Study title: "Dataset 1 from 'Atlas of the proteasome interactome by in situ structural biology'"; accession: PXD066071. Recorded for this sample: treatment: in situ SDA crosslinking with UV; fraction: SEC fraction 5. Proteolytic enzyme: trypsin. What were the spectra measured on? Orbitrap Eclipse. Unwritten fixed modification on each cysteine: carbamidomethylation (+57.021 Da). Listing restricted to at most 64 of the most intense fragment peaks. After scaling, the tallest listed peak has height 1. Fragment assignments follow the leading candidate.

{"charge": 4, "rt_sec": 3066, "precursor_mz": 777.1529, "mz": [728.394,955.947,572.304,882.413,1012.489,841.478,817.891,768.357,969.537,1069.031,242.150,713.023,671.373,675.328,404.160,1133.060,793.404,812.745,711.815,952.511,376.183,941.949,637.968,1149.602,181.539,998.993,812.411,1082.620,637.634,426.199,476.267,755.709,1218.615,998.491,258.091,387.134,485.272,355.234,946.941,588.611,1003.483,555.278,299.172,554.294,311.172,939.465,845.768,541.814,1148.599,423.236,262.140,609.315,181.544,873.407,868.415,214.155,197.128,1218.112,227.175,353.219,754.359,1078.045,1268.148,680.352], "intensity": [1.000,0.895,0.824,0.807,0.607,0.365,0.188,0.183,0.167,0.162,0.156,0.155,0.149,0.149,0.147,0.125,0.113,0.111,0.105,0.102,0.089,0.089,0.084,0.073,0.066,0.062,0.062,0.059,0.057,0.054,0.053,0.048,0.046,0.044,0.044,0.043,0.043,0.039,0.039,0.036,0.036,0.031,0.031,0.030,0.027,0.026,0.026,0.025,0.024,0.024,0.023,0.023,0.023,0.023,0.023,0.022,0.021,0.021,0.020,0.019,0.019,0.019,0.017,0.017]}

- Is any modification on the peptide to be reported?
  The answer is no.

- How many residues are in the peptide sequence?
  Length: 28 residues.

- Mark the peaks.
  197.128 (int. VP); 214.155 (int. LQ-CO); 227.175 (int. LL); 242.150 (int. LQ); 262.140 (y2+); 299.172 (int. QLG); 311.172 (int. PVN); 353.219 (int. GVPV); 355.234 (int. LLQ); 376.183 (y3+); 423.236 (b4+); 426.199 (int. PVND); 476.267 (y9-H2O++); 485.272 (y9++); 541.814 (y10++); 554.294 (y5-H2O+); 555.278 (y5-NH3+); 572.304 (y5+); 588.611 (b16+++); 609.315 (b5+); 637.634 (b17+++); 637.968 (b17+++ isotope); 671.373 (y6+); 675.328 (b18+++); 680.352 (b6+); 711.815 (b13++); 713.023 (b19+++); 728.394 (y7+); 755.709 (b20+++); 768.357 (b14++); 793.404 (b21+++); 812.411 (b22+++); 812.745 (b22+++ isotope); 817.891 (b15++); 841.478 (y8+); 873.407 (b16-H2O++); 882.413 (b16++); 946.941 (b17-H2O++); 952.511 (y9-NH3+); 955.947 (b17++); 969.537 (y9+); 1003.483 (b18-H2O++); 1012.489 (b18++); 1069.031 (b19++); 1082.620 (y10+); 1133.060 (b20++); 1218.112 (b22++); 1218.615 (b22++ isotope)

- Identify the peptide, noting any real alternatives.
  TALHWACSAGHTEIVEFLLQLGVPVNDK
Assignment confidence: 99%

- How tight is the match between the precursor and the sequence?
  A theoretical m/z of 777.1511 puts the error at +2.3 ppm.

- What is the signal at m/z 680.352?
  The peak at m/z 680.352 is the ion b6+, which here means the first 6 residues (TALHWA), charge 1+.

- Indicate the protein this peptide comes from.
  26S proteasome non-ATPase regulatory subunit 10 (PSMD10, O75832), residues 42 to 69.

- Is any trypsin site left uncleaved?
  No missed sites.